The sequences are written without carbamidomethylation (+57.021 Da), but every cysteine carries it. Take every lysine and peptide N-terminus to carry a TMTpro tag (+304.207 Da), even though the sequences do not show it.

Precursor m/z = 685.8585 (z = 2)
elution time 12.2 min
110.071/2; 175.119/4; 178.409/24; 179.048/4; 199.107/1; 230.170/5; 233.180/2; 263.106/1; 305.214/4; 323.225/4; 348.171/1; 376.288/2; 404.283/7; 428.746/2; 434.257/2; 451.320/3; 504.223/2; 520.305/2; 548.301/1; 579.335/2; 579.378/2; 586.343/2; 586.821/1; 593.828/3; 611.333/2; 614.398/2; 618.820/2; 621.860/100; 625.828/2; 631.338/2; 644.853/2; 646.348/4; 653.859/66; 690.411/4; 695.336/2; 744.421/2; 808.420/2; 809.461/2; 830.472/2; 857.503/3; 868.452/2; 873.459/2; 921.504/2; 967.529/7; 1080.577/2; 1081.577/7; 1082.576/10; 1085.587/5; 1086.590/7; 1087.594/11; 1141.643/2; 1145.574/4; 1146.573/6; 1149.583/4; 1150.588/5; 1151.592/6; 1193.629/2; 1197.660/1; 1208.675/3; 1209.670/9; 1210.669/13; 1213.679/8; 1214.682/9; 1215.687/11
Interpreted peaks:
ion	m/z
y1	175.119
intact tag	305.214
b1	434.257
a2	520.305
b2	548.301
b3-CH4SO	631.338
p-CH4SO++	653.859
b3	695.336
b4-CH4SO	744.421
b4	808.420
b5-CH4SO	857.503
y7-CH4SO	873.459
b5	921.504
Ranked matches:
1) ENM(ox)ILQM(ox)R, 90%
Mods: oxidation on M3 and oxidation on M7
Theoretical neutral mass: 1369.7018 Da
Precursor mass error: +0.4 ppm
Intensity explained: 22%
Cleavages seen: 6 of 7
Residues whose order the peaks leave open: Q6-M7

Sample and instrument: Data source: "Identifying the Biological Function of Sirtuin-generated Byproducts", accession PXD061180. Material from Homo sapiens was analysed. The protein sample was treated with trypsin for digestion. Which instrument and fragmentation? Orbitrap Fusion Lumos and HCD.